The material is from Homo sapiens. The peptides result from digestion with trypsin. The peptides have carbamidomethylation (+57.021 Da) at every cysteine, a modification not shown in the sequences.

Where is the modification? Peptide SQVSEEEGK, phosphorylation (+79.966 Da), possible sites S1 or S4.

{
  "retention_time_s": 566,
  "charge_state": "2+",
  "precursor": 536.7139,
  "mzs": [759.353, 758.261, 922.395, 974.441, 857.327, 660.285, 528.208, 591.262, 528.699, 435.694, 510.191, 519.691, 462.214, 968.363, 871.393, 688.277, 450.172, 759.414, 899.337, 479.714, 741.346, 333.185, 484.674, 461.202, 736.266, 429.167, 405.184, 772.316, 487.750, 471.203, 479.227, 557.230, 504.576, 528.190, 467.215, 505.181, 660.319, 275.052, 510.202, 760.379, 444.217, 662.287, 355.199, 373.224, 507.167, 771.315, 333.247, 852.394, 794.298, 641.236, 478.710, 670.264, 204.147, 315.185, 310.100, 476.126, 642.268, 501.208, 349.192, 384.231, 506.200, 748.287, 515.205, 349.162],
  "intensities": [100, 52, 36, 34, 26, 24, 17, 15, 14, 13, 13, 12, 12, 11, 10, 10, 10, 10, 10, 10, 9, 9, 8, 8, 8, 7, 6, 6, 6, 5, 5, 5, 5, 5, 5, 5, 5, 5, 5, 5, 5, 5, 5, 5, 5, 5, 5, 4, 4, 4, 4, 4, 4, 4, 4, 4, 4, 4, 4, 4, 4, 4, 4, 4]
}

The peptide is SQVS(ph)EEEGK; the site is S4. Looking at y7++ at 429.167, y6 at 758.261 and y7 at 857.327, the match is with S4, not with S1.

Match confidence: confident
Peak assignments: y4 462.21 | y5 591.26 | y6 758.26 | y7 857.33 | y7++ 429.17 | y6-H3PO4 660.29 | y7-H3PO4 759.35 | y8-NH3 968.36 | b6-H3PO4 642.27 | b7-H3PO4 771.32